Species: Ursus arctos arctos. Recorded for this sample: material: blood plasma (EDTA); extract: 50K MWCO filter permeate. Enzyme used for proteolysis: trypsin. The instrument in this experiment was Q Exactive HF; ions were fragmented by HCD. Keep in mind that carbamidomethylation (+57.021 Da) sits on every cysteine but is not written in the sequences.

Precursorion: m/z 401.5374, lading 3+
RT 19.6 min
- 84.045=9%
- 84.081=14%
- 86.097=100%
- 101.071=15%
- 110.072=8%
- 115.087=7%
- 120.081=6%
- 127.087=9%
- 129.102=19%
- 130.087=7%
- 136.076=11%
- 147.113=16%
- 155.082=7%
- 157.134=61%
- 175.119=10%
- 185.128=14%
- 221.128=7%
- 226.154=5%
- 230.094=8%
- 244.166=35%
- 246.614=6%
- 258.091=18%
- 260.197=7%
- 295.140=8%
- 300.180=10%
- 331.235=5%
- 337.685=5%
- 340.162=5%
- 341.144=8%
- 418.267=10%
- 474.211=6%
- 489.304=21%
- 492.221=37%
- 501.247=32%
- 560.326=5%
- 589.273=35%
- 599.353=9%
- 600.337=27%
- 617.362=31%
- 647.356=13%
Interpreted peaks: 147.113 (y1), 244.166 (y2), 501.247 (y4), 492.221 (b4), 246.614 (b4++), 589.273 (b5), 295.140 (b5++), 129.102 (y1-H2O), 130.087 (y1-NH3), 226.154 (y2-H2O), 474.211 (b4-H2O), 230.094 (internal PC-CO), 258.091 (internal PC), 84.081 (imm K-NH3), 86.097 (imm L/I), 136.076 (imm Y)
Top candidate: YRGDPIPCPK
Match confidence: high
PTMs: only the fixed ones | Error: -0.8 ppm | Cleavages seen: 5 of 9 | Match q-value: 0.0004 | Observed mass: 1201.590 Da